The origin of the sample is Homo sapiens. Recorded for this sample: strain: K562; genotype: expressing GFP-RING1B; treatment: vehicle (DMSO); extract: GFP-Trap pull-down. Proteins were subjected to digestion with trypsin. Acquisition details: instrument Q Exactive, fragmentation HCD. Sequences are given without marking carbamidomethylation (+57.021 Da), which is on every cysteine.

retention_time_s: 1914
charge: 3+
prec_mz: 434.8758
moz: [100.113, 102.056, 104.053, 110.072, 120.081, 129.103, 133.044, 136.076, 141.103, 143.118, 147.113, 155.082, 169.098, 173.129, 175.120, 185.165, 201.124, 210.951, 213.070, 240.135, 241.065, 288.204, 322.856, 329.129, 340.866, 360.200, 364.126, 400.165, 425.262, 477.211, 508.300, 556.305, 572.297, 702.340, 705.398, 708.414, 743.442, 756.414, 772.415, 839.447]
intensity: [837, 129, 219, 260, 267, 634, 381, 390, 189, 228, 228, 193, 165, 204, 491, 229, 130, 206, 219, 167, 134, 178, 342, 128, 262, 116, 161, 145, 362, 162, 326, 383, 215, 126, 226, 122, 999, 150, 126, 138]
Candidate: CPAAM(ox)TVMHLR
Conf.: moderate, 65%
Also possible: CPAAMTVM(ox)HLR - very weak, 35%
These differ only in where the modification sits.
Protein: Polycomb complex protein BMI-1 (BMI1, P35226)
Fragment annotation (top candidate): y1 175.120 | y4 556.305 | a1 133.044 | y3 425.262 | Imm-H 110.072 | Imm-M 104.053 | y2 288.204 | int(PAA) 240.135 | y6 756.414 | b4 400.165 | b3 329.129